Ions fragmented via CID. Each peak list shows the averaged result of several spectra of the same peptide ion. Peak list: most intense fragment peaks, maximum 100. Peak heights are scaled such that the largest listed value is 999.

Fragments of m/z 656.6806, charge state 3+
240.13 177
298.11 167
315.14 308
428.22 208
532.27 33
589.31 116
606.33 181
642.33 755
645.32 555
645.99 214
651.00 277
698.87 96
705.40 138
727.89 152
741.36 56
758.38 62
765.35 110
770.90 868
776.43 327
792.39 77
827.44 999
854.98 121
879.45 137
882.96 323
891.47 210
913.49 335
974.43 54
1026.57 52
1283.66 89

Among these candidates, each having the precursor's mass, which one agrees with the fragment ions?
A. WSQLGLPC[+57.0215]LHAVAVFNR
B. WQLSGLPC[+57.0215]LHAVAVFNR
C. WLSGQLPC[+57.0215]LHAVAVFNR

WQLSGLPC[+57.0215]LHAVAVFNR (B).

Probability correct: 99%
Peak annotations: b2-17 = 298.11 | b2 = 315.14 | b3 = 428.22 | y5-17 = 589.31 | y5 = 606.33 | y11^2+ = 642.33 | parent-17^3+ = 651.00 | y12^2+ = 698.87 | y6 = 705.40 | b14-17^2+ = 758.38 | y14^2+ = 770.90 | y7 = 776.43 | y15^2+ = 827.44 | y16-17^2+ = 882.96 | y16^2+ = 891.47 | y8 = 913.49 | y9 = 1026.57 | y11 = 1283.66